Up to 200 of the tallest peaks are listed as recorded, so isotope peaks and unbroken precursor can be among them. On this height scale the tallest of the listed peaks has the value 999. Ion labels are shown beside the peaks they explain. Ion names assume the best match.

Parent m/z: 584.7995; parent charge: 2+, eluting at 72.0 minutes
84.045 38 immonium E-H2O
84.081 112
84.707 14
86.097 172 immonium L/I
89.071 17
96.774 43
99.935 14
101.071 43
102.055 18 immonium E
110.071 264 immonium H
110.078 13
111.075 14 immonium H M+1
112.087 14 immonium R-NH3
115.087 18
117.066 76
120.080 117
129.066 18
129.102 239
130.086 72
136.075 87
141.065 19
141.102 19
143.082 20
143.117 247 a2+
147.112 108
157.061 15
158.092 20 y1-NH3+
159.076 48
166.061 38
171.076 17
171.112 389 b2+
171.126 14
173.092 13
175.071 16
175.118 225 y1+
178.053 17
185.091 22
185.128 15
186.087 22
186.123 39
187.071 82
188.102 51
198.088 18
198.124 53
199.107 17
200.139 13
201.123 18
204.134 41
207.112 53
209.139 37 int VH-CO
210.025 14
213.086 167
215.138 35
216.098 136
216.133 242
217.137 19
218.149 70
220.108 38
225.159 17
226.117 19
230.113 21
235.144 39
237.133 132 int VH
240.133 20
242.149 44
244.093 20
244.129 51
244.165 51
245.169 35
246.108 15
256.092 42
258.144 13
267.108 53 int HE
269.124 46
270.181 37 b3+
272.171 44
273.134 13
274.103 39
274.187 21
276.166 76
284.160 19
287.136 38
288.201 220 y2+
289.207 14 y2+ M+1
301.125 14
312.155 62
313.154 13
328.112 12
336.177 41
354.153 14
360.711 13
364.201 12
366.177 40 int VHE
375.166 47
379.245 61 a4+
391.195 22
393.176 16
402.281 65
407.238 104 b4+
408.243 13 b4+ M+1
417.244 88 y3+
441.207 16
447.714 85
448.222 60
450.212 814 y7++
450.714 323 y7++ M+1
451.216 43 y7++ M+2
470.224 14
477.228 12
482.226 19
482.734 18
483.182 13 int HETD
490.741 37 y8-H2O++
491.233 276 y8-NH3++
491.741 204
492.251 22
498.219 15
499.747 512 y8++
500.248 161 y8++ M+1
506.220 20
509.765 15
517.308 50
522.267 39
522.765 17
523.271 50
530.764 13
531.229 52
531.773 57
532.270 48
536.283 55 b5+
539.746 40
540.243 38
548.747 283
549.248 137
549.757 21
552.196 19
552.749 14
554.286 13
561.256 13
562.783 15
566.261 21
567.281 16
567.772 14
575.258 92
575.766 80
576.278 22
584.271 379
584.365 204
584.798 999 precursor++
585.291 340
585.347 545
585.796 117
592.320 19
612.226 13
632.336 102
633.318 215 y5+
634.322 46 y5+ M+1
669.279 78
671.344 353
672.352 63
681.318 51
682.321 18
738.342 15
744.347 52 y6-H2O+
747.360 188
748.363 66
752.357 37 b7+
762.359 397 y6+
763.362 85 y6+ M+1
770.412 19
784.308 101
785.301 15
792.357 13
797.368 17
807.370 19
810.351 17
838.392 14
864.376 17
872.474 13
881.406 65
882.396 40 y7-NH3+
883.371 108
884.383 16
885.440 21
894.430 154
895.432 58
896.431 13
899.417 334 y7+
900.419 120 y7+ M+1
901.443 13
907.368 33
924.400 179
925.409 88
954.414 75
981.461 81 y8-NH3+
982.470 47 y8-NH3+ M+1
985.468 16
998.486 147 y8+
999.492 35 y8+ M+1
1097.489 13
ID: AVVHETDELR
Probability: 99%
Competing matches: nothing close
Mods: none
Elemental formula: C49H81N15O18
Theoretical neutral mass: 1167.5884 Da
Mass error: -3.4 ppm
Intensity explained: 45%
Measured neutral mass: 1167.584 Da
Residues whose order the peaks leave open: A1-V2, T6-D7

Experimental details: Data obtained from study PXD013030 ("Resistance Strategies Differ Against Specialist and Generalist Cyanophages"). Conditions of this sample: organism: Synechococcus; treatment: cyanophage infection. Proteins were digested with trypsin. Instrument used: Q Exactive. Fragmentation used: HCD.